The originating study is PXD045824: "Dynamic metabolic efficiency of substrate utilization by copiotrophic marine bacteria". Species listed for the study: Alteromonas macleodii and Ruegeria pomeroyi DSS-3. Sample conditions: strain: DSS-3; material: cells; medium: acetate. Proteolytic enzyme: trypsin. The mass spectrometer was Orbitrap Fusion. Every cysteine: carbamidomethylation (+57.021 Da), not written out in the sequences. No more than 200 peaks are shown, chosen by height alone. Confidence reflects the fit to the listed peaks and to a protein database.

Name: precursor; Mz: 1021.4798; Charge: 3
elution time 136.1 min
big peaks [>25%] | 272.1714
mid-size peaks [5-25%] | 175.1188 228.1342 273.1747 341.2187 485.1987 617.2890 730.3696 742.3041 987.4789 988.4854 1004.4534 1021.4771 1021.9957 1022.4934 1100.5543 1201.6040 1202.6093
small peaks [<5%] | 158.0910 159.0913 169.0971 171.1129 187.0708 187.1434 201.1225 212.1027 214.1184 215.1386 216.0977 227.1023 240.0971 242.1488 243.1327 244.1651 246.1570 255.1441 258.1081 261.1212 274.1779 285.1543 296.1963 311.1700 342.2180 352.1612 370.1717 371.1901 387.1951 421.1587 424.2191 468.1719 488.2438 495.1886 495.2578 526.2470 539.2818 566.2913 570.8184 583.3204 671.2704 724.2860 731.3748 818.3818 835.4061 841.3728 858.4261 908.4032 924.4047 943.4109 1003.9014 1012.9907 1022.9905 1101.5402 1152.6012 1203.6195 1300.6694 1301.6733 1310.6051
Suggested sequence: LNITDMFWPNGTDGEAVTIEQIETDPR
Confidence: confident, 99%
Molecular formula: C133H204N34O47S
Calculated mass: 3061.4339 Da
Precursor error: -5.3 ppm
Cleavages seen: 14 of 26
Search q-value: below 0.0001
Protein: Sodium/solute symporter family protein (SPO1810, Q5LSF8)
Ions assigned:
m/z 158.0910: y1-NH3+
m/z 159.0913: immonium W
m/z 171.1129: int AV
m/z 175.1188: y1+
m/z 187.0708: int GE
m/z 187.1434: int IT-CO
m/z 201.1225: int VT
m/z 212.1027: int PN
m/z 215.1386: int IT
m/z 228.1342: b2+
m/z 240.0971: int EQ-H2O
m/z 242.1488: int QI
m/z 243.1327: int IE
m/z 255.1441: y2-NH3+
m/z 258.1081: int EQ
m/z 272.1714: y2+
m/z 273.1747: y2+ iso1
m/z 274.1779: y2+ iso2
m/z 341.2187: b3+
m/z 370.1717: y3-NH3+
m/z 371.1901: int IEQ
m/z 387.1951: y3+
m/z 485.1987: int PNGTD
m/z 488.2438: y4+
m/z 495.1886: int TDMF
m/z 539.2818: b5-H2O+
m/z 617.2890: y5+
m/z 730.3696: y6+
m/z 731.3748: y6+ iso1
m/z 818.3818: b7-NH3+
m/z 835.4061: b7+
m/z 858.4261: y7+
m/z 987.4789: y8+
m/z 988.4854: y8+ iso1
m/z 1004.4534: b8-NH3+
m/z 1021.4771: parent+++
m/z 1100.5543: y9+
m/z 1201.6040: y10+
m/z 1202.6093: y10+ iso1
m/z 1203.6195: y10+ iso2
m/z 1300.6694: y11+
m/z 1301.6733: y11+ iso1